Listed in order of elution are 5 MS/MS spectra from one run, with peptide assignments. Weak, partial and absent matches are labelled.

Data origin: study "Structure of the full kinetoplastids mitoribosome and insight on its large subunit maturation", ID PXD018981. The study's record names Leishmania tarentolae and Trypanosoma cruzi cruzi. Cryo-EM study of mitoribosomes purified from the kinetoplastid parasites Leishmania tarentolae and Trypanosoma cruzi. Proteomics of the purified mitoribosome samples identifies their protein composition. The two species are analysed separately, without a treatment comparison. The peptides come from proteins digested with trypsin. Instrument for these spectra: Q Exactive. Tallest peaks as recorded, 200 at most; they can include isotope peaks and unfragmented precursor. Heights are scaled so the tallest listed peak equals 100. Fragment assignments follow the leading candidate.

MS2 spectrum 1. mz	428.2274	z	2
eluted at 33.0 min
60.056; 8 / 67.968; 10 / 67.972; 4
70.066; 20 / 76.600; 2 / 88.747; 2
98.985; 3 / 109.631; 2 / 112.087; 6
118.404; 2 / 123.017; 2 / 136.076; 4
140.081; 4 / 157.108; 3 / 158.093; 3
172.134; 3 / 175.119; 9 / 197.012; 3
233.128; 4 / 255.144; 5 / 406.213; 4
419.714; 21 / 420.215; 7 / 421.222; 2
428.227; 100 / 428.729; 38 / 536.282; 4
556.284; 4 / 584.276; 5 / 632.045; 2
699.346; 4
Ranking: none found

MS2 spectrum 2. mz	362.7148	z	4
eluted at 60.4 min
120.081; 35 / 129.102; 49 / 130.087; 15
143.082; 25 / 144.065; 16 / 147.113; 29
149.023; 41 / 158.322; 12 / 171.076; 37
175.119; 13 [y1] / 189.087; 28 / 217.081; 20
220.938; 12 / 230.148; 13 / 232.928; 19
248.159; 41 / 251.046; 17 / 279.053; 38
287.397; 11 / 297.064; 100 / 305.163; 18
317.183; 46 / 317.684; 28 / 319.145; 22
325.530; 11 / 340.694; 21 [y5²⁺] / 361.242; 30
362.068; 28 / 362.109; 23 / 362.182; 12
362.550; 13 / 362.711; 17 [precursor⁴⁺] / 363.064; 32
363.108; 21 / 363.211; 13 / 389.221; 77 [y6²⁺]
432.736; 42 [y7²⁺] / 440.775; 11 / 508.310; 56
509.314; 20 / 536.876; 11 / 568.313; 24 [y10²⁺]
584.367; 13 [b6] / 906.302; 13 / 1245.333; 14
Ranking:
1. ALKASLSPSVYRR: probable, 90%
PTMs: none | Chemical formula: C64H110N20O18 | Residues the ladder does not order: A1-K3, A4-L6, S9-R12

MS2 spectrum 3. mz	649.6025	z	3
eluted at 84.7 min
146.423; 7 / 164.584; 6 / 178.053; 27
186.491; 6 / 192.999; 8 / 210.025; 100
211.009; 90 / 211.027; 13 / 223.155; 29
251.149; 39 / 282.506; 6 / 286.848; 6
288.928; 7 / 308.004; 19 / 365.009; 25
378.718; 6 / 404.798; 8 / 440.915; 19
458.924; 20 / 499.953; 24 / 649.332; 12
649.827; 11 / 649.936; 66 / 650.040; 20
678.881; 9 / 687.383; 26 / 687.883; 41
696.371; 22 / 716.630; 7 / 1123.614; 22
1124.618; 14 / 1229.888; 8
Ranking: none found

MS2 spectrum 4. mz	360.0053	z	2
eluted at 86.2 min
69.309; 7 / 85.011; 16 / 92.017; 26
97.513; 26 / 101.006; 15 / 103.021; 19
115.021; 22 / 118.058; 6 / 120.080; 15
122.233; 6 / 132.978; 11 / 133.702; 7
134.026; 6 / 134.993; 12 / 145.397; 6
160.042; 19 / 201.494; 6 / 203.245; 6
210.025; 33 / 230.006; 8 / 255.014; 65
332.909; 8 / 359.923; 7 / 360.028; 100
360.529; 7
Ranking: unknown

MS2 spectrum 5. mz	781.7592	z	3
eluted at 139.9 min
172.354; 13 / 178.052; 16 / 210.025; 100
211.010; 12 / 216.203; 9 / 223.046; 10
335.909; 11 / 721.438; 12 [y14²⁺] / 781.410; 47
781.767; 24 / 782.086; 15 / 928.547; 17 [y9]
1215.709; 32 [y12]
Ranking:
1. DALNMDLELISSITGLPKGTVR: possible, 60%
2. something else: possible, 40%